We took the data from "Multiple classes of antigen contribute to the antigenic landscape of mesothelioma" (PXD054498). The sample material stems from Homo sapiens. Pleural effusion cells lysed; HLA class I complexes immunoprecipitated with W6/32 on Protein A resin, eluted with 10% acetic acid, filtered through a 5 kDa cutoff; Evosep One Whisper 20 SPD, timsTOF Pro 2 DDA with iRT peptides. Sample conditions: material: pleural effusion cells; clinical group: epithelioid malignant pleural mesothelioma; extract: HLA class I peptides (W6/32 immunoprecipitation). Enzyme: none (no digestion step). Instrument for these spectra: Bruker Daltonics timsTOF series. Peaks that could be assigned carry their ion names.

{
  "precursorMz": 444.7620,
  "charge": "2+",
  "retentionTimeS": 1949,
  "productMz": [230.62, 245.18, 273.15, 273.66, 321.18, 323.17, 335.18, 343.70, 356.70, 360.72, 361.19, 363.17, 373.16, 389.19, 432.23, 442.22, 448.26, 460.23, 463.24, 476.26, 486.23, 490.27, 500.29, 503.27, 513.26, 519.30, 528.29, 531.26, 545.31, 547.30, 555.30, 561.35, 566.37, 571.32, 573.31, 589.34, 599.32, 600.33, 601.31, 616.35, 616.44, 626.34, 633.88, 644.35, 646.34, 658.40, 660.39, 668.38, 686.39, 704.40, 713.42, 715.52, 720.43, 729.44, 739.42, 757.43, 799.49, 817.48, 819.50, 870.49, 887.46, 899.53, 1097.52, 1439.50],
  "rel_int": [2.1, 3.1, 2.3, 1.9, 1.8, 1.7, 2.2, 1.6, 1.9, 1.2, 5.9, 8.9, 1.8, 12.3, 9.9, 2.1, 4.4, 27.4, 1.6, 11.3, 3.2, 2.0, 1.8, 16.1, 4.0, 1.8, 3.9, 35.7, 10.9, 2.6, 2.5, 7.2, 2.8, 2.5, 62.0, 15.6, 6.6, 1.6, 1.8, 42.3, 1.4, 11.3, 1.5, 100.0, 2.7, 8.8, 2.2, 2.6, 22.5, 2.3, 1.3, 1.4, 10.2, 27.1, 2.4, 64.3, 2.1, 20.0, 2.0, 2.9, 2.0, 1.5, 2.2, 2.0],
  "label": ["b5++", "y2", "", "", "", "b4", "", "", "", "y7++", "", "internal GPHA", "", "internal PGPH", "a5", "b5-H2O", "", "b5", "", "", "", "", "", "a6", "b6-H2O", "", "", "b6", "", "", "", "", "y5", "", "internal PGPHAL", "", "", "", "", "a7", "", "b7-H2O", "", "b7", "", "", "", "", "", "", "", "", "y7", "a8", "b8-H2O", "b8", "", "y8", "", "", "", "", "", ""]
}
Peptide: APGPHALLL
Conf.: 0.99
Alternative assignments: -
PTMs: none; Formula: C42H69N11O10; Intensity explained: 74%; Bonds covered: 7 of 8; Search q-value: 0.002; Source protein: GTPase IMAP family member 1 (GIMAP1, Q8WWP7); Protein's organism: Homo sapiens; Observed mass: 887.509 Da; Order not shown by the fragments: G3-P4